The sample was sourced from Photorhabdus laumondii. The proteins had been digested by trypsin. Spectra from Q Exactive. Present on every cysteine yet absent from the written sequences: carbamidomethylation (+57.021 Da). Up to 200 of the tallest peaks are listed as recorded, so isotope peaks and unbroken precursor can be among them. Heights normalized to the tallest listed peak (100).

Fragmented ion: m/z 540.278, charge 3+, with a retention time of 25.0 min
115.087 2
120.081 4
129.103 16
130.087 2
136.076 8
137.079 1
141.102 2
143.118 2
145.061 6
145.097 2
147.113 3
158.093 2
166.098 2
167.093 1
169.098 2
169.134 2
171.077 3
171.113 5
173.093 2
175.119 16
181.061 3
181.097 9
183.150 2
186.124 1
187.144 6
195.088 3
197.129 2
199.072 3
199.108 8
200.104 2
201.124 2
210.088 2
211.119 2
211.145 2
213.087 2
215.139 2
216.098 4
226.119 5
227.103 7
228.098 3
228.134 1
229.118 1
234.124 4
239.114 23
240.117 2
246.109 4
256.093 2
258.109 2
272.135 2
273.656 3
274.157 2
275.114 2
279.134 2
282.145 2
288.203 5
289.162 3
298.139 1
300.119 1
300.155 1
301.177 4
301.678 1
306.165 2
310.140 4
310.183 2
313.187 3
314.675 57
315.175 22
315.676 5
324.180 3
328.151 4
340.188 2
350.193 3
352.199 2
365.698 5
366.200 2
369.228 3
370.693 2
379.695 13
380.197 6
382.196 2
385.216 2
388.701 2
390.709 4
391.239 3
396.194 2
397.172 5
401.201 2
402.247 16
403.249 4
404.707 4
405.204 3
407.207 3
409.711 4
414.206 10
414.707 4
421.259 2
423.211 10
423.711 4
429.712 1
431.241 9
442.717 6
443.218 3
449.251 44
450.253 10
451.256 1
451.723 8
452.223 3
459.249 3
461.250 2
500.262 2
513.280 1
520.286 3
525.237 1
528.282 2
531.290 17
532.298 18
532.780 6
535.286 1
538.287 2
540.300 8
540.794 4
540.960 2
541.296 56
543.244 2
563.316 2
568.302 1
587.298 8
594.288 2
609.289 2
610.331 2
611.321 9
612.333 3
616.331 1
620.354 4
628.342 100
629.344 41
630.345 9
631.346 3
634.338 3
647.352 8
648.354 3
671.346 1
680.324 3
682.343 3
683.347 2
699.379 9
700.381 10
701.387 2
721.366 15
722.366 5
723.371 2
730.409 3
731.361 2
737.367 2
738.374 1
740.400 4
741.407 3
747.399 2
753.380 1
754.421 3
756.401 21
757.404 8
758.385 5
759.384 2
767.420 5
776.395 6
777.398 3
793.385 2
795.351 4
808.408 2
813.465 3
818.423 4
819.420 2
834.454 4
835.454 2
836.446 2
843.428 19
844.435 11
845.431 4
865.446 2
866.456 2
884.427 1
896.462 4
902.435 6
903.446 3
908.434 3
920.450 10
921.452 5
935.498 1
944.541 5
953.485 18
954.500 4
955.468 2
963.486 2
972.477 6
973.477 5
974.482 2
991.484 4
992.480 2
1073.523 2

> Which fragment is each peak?
175.119 [y1], 289.162 [y2], 402.247 [y3], 531.290 [y4], 628.342 [y5], 314.675 [y5++], 699.379 [y6], 350.193 [y6++], 756.401 [y7], 843.428 [y8], 972.477 [y9], 1073.523 [y10], 239.114 [b2], 449.251 [b4], 273.656 [b5++], 647.352 [b6], 324.180 [b6++], 776.395 [b7], 388.701 [b7++], 920.450 [b9], 991.484 [b10], 609.289 [b12++], 158.093 [y1-NH3], 272.135 [y2-NH3], 385.216 [y3-NH3], 513.280 [y4-H2O], 610.331 [y5-H2O], 611.321 [y5-NH3], 306.165 [y5-NH3++], 431.241 [b4-H2O], 758.385 [b7-H2O], 379.695 [b7-H2O++], 423.211 [b8-H2O++], 902.435 [b9-H2O], 451.723 [b9-H2O++], 211.119 [a2], 421.259 [a4], 963.486 [a10], 141.102 [AP-CO internal], 145.061 [SG internal], 169.098 [AP internal], 171.113 [TP-CO internal], 181.097 [TP-H2O internal], 183.150 [PL-CO internal], 199.108 [TP internal], 211.145 [PL internal], 216.098 [SGA internal], 226.119 [GAP internal], 227.103 [PE internal], 228.134 [LN internal], 298.139 [APE internal], 310.140 [PTE-H2O internal], 328.151 [PTE internal], 340.188 [PEL internal], 538.287 [PLPTE internal], 543.244 [PTESGA internal], 240.117 [b2 isotope], 274.157 [b5++ isotope], 315.175 [y5++ isotope], 315.676 [y5++ 2nd isotope], 380.197 [b7-H2O++ isotope], 403.249 [y3 isotope], 423.711 [b8-H2O++ isotope], 450.253 [b4 isotope], 451.256 [b4 2nd isotope], 452.223 [b9-H2O++ isotope], 612.333 [y5-NH3 isotope], 629.344 [y5 isotope], 630.345 [y5 2nd isotope], 631.346 [y5 3rd isotope], 648.354 [b6 isotope], 757.404 [y7 isotope], 759.384 [b7-H2O isotope], 777.398 [b7 isotope], 844.435 [y8 isotope], 845.431 [y8 2nd isotope], 903.446 [b9-H2O isotope], 921.452 [b9 isotope], 973.477 [y9 isotope], 974.482 [y9 2nd isotope], 992.480 [b10 isotope]

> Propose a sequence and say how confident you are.
#1 HTPLPTESGAPELNR 99%

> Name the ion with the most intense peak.
m/z 628.342 corresponds to y5, i.e. the last 5 residues (PELNR), charge 1+.

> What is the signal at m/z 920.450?
At m/z 920.450: b9, corresponding to the first 9 residues (HTPLPTESG), charge 1+.